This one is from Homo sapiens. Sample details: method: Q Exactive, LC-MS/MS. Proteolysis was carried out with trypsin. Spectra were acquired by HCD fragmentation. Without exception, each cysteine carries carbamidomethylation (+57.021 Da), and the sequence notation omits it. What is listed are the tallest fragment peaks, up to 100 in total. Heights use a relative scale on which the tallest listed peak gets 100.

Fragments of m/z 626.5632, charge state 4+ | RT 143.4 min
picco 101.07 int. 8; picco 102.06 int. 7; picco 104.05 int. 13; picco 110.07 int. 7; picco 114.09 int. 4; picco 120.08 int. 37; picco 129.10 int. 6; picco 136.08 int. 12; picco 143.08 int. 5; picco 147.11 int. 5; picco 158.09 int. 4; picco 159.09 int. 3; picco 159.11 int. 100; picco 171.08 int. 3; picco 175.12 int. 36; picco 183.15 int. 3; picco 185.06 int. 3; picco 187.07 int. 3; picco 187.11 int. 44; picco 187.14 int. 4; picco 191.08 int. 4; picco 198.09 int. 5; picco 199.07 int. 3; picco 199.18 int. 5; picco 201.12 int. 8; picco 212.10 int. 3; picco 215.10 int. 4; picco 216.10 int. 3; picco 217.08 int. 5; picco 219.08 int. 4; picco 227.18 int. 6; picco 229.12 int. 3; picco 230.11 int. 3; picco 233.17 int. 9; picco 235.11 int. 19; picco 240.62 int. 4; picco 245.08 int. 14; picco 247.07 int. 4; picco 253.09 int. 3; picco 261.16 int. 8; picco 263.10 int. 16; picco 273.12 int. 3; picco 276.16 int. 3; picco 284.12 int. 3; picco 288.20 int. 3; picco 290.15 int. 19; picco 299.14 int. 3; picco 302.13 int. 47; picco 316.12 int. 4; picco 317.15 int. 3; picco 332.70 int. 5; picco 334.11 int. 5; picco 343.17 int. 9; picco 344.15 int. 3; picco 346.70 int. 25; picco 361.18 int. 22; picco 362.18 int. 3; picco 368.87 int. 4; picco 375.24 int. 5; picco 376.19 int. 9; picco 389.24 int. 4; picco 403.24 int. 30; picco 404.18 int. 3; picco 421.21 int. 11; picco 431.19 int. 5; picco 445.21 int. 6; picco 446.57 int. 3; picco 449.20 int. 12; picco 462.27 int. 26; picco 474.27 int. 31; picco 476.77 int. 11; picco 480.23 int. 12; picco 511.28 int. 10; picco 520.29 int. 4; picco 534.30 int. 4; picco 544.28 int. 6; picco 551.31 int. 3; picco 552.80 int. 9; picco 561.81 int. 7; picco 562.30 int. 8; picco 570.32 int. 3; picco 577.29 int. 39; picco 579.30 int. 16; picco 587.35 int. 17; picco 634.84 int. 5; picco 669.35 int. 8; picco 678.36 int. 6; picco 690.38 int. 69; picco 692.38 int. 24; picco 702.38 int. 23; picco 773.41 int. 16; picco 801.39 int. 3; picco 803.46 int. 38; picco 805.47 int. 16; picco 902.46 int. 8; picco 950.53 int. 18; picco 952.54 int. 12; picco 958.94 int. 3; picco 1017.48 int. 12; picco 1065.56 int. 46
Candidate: RADHVILFSTQSMDEADILADR
Chance of being right: 99%
Could also be: none
Molecular formula: C106H171N31O37S; Share of listed intensity explained: 42%; Taxon: Homo sapiens; Order taken from the database: R1-D3, T10-Q11, A20-D21
Explained peaks: 120.08 -> immonium F, 175.12 -> y1, 474.27 -> y4, 403.24 -> b7^2, 346.70 -> b6^2, 692.38 -> b6, 702.38 -> y6, 361.18 -> y3, 290.15 -> b5^2, 587.35 -> y5, 805.47 -> b7, 579.30 -> b5, 773.41 -> y7, 104.05 -> immonium M, 480.23 -> b4, 1017.48 -> y9, 952.54 -> b8, 476.77 -> b8^2, 511.28 -> b9-H2O^2, 343.17 -> b3, 669.35 -> b12-H2O^2, 902.46 -> y8, 562.30 -> b10-NH3^2, 101.07 -> immonium Q, 102.06 -> immonium E, 561.81 -> b10-H2O^2, 110.07 -> immonium H, 678.36 -> b12^2, 634.84 -> b11^2, 334.11 -> internal SMD, 158.09 -> y1-NH3, 520.29 -> b9^2, 240.62 -> b4^2, 316.12 -> internal DEA, 299.14 -> internal STQ-H2O, 317.15 -> internal STQ, 273.12 -> y2-NH3, 404.18 -> internal STQS, 801.39 -> b14^2, 344.15 -> y3-NH3, 958.94 -> b17^2, 570.32 -> y5-NH3